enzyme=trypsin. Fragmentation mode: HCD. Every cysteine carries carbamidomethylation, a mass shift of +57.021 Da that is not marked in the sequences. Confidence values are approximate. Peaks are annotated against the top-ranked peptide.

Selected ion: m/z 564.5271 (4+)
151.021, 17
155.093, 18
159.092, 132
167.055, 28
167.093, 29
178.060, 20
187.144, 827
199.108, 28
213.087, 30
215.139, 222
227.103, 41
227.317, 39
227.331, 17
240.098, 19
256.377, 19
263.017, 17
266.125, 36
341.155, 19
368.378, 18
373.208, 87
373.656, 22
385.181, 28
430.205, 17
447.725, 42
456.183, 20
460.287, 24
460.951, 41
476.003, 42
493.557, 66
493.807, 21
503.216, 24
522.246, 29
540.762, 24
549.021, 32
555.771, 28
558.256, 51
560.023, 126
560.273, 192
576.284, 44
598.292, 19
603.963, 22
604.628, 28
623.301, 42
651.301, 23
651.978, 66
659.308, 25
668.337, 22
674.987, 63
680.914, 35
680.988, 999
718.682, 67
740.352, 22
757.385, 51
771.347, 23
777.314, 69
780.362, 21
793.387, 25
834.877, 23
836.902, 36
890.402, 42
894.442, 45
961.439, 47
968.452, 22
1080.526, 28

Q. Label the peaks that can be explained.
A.
| m/z | ion |
|---|---|
| 680.988 | y18^3 |
| 187.144 | a2 |
| 215.139 | b2 |
| 560.273 | precursor-NH3^4 |
| 159.092 | immonium W |
| 560.023 | precursor-H2O^4 |
| 373.208 | y3 |
| 718.682 | y19^3 |
| 651.978 | y17^3 |
| 757.385 | y6 |
| 894.442 | y7 |
| 576.284 | y9^2 |
| 447.725 | y7^2 |
| 227.103 | int. PE |
| 266.125 | int. HQ |
| 836.902 | y14^2 |
| 1080.526 | y8 |
| 385.181 | int. QQQ |
| 199.108 | int. PE-CO |
| 793.387 | y13^2 |
| 540.762 | y8^2 |
| 603.963 | y15^3 |
| 668.337 | y11^2 |
| 740.352 | y6-NH3 |
| 968.452 | y17-H2O^2 |

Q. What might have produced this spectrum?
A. TLSSGHSSYAIAWHQQQPEK 99%

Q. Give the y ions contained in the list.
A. y3, y6, y7, y8, y9, y11, y13, y14, y15, y17, y18 and y19.

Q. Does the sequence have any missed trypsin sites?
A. No missed sites.

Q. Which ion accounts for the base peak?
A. m/z 680.988 is identified as y18^3, representing the last 18 residues (SSGHSSYAIAWHQQQPEK), charge 3+.

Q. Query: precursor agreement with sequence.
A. We calculate m/z 564.5264, so the error is +1.2 ppm.